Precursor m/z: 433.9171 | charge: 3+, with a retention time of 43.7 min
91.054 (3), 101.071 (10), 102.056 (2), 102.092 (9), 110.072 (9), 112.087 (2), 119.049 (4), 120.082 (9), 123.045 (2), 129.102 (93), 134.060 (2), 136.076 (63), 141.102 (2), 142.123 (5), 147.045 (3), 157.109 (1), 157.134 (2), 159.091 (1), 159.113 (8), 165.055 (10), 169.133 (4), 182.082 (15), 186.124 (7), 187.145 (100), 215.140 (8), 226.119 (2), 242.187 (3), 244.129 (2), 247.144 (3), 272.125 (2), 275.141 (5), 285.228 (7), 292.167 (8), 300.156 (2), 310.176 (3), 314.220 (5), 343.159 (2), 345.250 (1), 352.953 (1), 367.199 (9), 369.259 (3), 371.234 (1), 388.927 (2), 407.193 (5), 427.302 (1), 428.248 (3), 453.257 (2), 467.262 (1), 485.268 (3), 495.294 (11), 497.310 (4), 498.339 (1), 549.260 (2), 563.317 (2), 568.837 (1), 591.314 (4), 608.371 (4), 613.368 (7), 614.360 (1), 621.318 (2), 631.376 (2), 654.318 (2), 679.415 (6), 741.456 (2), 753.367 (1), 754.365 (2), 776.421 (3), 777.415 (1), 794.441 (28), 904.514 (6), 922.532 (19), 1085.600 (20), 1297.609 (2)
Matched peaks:
182.08: y1+
310.18: y2+
367.20: y3+
495.29: y4+
608.37: y5+
679.42: y6+
794.44: y7+
922.53: y8+
1085.60: y9+
215.14: b2+
621.32: b5+
292.17: y2-H2O+
776.42: y7-H2O+
777.42: y7-NH3+
904.51: y8-H2O+
453.26: y8-NH3++
187.15: a2+
186.12: int(KG)
242.19: int(LK)
244.13: int(KD)
300.16: int(DAL)
314.22: int(KGK)
407.19: int(YKD)
427.30: int(LKGK)
428.25: int(KDAL)
136.08: immonium Y
Ranking:
- TIYKDALKGKY - 99%
Mods: none; Molecular formula: C61H98N14O17; Calculated monoisotopic mass: 1298.7234 Da; Error: +4.6 ppm; Explained intensity: 58%; Bond coverage: 9 of 10; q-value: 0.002; Protein match: Zinc finger FYVE domain-containing protein 16 (ZFYVE16, Q7Z3T8); Position in protein: 1120-1130; Stretches of unproven order: T1-I2

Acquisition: The sample was prepared from Homo sapiens. The sample: extract: MHC class I immunoprecipitated peptides. Undigested sample; no protease applied. Data were collected on orbitrap.